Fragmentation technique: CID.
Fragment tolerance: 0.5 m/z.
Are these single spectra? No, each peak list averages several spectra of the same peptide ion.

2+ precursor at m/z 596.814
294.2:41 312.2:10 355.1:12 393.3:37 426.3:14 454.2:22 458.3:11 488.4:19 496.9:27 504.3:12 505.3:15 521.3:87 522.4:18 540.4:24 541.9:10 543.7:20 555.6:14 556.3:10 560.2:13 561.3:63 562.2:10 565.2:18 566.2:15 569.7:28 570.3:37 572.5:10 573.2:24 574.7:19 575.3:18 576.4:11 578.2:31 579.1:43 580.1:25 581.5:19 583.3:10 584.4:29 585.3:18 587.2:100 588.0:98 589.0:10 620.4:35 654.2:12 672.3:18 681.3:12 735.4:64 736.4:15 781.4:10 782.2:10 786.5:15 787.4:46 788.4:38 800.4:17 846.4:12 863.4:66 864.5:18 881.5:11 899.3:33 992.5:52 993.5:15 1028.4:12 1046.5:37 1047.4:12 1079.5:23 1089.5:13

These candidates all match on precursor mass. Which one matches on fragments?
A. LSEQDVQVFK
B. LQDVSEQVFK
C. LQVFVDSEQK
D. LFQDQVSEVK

LSEQDVQVFK, choice A. b and y ions matched: 16 for A, 10 for B, 6 for C and 5 for D.

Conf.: confident, 99%
Fragment matches: 294.2 -> y2; 393.3 -> y3; 521.3 -> y4; 620.4 -> y5; 735.4 -> y6; 863.4 -> y7; 992.5 -> y8; 496.9 -> y8^2+; 1079.5 -> y9; 540.4 -> y9^2+; 458.3 -> b4; 573.2 -> b5; 672.3 -> b6; 800.4 -> b7; 899.3 -> b8; 1046.5 -> b9; 504.3 -> y4-NH3; 846.4 -> y7-NH3; 312.2 -> b3-H2O; 556.3 -> b5-NH3; 881.5 -> b8-H2O; 1028.4 -> b9-H2O; 522.4 -> y4 M+1; 736.4 -> y6 M+1; 864.5 -> y7 M+1; 993.5 -> y8 M+1; 1047.4 -> b9 M+1